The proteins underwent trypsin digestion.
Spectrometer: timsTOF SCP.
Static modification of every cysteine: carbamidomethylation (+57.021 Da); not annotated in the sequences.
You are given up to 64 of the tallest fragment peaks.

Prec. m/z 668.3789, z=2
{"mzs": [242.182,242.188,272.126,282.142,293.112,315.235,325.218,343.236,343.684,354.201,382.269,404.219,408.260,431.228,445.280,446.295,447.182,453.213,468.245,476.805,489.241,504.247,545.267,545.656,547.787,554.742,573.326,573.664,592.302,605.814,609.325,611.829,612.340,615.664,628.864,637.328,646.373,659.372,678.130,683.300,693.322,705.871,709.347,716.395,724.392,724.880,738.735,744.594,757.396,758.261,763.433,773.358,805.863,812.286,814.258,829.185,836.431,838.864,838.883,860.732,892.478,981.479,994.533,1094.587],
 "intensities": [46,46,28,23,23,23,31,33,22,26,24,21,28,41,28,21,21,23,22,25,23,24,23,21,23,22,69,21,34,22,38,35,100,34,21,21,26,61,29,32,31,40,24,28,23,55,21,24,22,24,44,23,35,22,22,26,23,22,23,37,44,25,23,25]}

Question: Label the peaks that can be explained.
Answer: 612.340 b(6)-H2O, 573.326 b(5), 659.372 precursor-H2O^2+, 242.188 b(2), 892.478 y(8), 763.433 y(7), 611.829 y(11)^2+, 343.236 b(3), 325.218 b(3)-H2O, 1094.587 y(10), 315.235 a(3), 547.787 y(10)^2+, 446.295 y(4)

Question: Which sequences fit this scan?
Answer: {"IKTTEGPYSVLK": "almost certain, 98%"}

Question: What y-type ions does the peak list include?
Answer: y4, y7, y8, y10 and y11.